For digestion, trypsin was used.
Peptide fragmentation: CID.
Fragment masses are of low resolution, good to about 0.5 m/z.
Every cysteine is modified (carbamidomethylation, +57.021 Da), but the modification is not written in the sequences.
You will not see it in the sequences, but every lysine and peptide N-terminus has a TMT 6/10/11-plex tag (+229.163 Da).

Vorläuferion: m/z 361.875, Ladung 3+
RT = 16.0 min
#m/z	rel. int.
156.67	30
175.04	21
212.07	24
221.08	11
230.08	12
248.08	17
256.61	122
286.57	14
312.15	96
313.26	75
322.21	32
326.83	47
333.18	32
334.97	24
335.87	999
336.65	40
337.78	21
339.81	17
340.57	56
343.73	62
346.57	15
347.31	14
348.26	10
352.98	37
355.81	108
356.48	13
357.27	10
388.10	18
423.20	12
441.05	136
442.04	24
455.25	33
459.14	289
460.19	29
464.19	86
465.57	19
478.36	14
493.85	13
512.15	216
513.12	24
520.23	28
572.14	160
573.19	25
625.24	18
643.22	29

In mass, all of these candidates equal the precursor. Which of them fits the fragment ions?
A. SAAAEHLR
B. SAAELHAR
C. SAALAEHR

Answer: C (SAALAEHR).

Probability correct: 99%
Peaks accounted for: 459.14 -> b3, 512.15 -> y4, 572.14 -> b4, 441.05 -> y3, 256.61 -> y4++ or y7+++, 355.81 -> p-H2O+++, 312.15 -> y2, 455.25 -> b7++, 322.21 -> b5++, 643.22 -> b5, 460.19 -> b3 13C, 573.19 -> b4 13C, 513.12 -> y4 13C, 442.04 -> y3 13C, 175.04 -> y1